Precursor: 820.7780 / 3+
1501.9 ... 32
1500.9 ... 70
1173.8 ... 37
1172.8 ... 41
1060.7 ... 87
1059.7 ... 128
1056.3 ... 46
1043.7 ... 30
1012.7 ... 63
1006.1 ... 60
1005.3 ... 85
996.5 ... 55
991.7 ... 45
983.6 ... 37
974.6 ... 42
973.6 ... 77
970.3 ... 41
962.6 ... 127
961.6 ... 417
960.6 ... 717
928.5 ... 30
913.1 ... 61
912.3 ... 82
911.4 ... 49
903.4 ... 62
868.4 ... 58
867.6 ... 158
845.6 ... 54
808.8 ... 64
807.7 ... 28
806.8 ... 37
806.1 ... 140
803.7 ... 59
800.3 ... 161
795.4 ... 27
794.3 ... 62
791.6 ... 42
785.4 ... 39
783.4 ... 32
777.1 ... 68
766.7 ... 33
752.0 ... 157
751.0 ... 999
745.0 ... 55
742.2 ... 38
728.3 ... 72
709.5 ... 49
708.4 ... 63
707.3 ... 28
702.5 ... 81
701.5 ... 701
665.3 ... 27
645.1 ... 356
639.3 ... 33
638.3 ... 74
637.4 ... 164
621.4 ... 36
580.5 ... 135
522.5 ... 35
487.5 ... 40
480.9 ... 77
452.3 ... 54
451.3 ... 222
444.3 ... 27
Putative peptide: (tmtpro)-SDPLQQWELVPIEVFEAR
Match confidence: very likely
Not ruled out: nothing close
Error: +4.1 ppm; Bonds covered: 9 of 17; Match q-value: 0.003; Protein match: Myotubularin-related protein 5 (SBF1, O95248); Location: 1341-1358; Protein's organism: Homo sapiens; Residues the ladder does not order: S1-Q5, P11-E13, E16-R18
Annotated peaks: y5 (621.4); y8 (960.6); y9 (1059.7); y10 (1172.8); y13 2+ (808.8); b6 (973.6); b7 2+ (580.5); b8 2+ (645.1); b9 2+ (701.5); b10 (1500.9); b10 2+ (751.0); b14 2+ (970.3); b15 2+ (1043.7); y13-NH3 2+ (800.3); y8 isotope (961.6); b6 isotope (974.6); y9 isotope (1060.7); y10 isotope (1173.8); b10 isotope (1501.9)

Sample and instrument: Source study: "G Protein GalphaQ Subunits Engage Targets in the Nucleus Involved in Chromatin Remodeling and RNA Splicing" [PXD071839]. The material is from Homo sapiens. Digestion was done with trypsin. The fragmentation method was CID, and the measurements were made on Orbitrap Fusion. The fragment scans are low resolution (about ±0.5 m/z).